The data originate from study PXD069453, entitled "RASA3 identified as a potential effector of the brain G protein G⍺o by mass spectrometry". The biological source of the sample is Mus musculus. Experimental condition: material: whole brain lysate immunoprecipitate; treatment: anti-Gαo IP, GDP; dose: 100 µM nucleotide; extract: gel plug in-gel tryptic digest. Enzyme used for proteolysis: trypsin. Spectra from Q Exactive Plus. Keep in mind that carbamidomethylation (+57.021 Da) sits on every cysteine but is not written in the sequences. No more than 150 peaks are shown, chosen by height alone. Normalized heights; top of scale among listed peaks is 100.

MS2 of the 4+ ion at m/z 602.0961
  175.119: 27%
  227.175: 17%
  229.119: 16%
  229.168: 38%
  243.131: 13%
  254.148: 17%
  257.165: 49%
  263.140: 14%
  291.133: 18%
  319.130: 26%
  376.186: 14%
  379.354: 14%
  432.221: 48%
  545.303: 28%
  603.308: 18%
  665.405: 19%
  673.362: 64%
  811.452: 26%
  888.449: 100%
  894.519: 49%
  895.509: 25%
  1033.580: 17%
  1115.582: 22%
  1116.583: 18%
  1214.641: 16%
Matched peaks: 175.12 = y_1 +R, 432.22 = y_3 +QE, 545.30 = y_4 +L, 673.36 = y_5 +Q, 888.45 = y_7 +SQ, 1115.58 = y_10 +GGI, 1214.64 = y_11 +V, 665.41 = b_6, 894.52 = b_9 +SAA, 1116.58 = y_10 isotope
Suggested sequence: GRLPQLSAAIALVGGISQQLQER
Est. probability: 90%
Cleavages seen: 9 of 22
Protein match: Tripartite motif-containing protein 3 (Trim3, Q9R1R2)
Residues: 171-193